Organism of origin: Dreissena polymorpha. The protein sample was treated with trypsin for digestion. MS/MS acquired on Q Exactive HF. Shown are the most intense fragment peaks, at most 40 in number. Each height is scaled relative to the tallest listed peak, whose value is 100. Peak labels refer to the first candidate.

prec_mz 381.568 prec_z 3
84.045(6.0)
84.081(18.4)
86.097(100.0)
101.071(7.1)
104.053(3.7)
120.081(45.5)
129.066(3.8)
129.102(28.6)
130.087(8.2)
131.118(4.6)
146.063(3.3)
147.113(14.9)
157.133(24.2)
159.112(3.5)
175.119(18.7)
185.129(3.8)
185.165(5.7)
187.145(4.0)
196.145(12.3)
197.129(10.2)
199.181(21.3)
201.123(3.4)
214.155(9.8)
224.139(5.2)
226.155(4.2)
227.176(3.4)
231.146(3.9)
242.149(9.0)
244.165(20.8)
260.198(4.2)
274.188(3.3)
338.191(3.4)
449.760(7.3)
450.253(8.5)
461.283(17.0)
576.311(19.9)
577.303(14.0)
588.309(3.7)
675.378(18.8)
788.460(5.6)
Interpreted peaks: 175.119 y1 | 461.283 y4 | 231.146 y4++ | 576.311 y5 | 675.378 y6 | 338.191 y6++ | 788.460 y7 | 227.176 b2 | 449.760 y8-H2O++ | 450.253 y8-NH3++ | 199.181 a2 | 214.155 int(LQ-CO) | 242.149 int(LQ) | 84.045 imm. Q-NH3 | 84.081 imm. K-NH3 | 86.097 imm. L/I | 101.071 imm. Q
First choice: LLQIVDSAKR
Probability: 0.99
Competing matches: none
Modified residues: none | Formula: C50H91N15O15 | Calculated monoisotopic mass: 1141.6819 Da | Intensity explained: 54% | Source protein: Beta-hexosaminidase (DPMN_038219, A0A9D4MGN2) | Residues: 392-401 | Organism: Dreissena polymorpha | Order taken from the database: S7-K9